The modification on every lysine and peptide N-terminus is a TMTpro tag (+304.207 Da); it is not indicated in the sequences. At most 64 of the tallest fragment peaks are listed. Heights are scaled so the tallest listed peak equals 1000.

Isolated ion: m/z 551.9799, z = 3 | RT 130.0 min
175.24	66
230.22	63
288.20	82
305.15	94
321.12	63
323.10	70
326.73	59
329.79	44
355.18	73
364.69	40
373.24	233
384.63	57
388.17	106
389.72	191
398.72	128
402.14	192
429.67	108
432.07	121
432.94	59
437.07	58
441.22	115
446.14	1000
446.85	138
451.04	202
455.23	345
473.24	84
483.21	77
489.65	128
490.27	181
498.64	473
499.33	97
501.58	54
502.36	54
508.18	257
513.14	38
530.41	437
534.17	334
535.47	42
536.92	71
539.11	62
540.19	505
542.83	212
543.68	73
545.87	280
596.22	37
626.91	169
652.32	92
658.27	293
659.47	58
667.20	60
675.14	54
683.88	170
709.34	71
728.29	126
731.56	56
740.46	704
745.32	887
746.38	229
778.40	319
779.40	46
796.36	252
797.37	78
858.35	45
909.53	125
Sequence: SFLGSISQQNIR (confidence 99%)
Elemental formula: C66[13C]7H121N19[15N]2O22 | Calculated monoisotopic mass: 1652.9171 Da | Backbone bonds with an ion: 10 of 11 | Taxon: Mus musculus | Order not shown by the fragments: S1-F2
Fragment assignments: 446.14 -> b6-H2O^2 | 745.32 -> y6 | 740.46 -> b11^2 | 498.64 -> b7^2 | 530.41 -> y4 | 455.23 -> b6^2 | 778.40 -> b5-H2O | 658.27 -> y5 | 545.87 -> parent-H2O^3 | 796.36 -> b5 | 373.24 -> y6^2 | 746.38 -> y6 13C | 402.14 -> y3 | 683.88 -> b10^2 | 626.91 -> b9^2 | 728.29 -> y6-NH3 | 909.53 -> b6 | 429.67 -> y7^2 | 652.32 -> b3 | 473.24 -> y8^2 | 288.20 -> y2 | 797.37 -> b5 13C | 709.34 -> b4 | 539.11 -> b2 | 659.47 -> y5 13C | 779.40 -> b5-H2O 13C | 858.35 -> y7 | 329.79 -> y5^2

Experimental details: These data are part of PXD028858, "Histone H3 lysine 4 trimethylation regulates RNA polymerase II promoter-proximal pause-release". Biological source: Mus musculus. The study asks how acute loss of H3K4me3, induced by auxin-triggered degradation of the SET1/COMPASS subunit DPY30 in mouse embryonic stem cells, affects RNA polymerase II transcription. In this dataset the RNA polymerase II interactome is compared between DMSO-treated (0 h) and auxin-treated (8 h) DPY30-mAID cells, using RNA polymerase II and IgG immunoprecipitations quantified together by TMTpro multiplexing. Conditions of this sample: strain: E14 embryonic stem cells, DPY30-mAID; material: cells; extract: immunoprecipitate; mixed conditions: vehicle (DMSO) 0 h and auxin 8 h; anti-RNA polymerase II and IgG control pull-downs. The protease used was trypsin. Spectra were recorded on Orbitrap Fusion Lumos using CID fragmentation. Fragment m/z values are accurate only to about 0.5.